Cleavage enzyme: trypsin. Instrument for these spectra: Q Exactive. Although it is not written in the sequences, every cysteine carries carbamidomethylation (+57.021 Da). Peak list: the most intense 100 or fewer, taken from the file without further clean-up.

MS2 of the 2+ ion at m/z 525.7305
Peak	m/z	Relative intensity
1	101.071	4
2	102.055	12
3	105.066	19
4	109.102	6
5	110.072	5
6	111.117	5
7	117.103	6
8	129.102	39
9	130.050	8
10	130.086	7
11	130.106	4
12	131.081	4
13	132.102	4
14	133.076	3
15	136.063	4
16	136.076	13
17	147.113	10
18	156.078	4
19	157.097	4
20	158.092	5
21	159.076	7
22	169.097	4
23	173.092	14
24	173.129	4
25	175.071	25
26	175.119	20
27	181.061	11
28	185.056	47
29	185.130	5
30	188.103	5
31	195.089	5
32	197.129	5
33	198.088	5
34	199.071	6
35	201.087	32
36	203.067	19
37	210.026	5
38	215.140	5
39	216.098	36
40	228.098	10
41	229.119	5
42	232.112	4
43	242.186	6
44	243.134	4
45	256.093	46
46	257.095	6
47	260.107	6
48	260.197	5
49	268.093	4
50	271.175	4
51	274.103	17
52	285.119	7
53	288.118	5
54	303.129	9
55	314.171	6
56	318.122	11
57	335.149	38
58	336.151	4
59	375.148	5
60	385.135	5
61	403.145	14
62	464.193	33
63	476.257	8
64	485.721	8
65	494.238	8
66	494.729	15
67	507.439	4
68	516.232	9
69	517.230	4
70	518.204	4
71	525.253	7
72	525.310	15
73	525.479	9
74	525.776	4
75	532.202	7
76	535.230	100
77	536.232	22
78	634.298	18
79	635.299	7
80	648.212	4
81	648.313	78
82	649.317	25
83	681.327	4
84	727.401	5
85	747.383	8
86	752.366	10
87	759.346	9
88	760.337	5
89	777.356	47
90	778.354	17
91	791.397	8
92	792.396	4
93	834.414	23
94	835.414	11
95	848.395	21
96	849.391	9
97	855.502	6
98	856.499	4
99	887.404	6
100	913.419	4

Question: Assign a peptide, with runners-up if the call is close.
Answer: DSAELAECR (0.99)

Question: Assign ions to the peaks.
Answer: 102.06: E immonium, 131.08: SA-CO internal, 158.09: y1-NH3, 159.08: SA internal, 173.09: AE-CO internal, 175.07: a2, 175.12: y1, 185.06: b2-H2O, 185.13: LA internal, 201.09: AE internal, 203.07: b2, 215.14: EL-CO internal, 243.13: EL internal, 256.09: b3-H2O, 257.10: b3-H2O M+1, 274.10: b3, 288.12: SAE internal, 314.17: AEL internal, 318.12: y2-NH3, 335.15: y2, 336.15: y2 M+1, 385.14: b4-H2O, 403.15: b4, 464.19: y3, 516.23: b5, 518.20: y4-NH3, 535.23: y4, 536.23: y4 M+1, 648.31: y5, 649.32: y5 M+1, 759.35: y6-H2O, 760.34: y6-NH3, 777.36: y6, 778.35: y6 M+1, 848.40: y7, 849.39: y7 M+1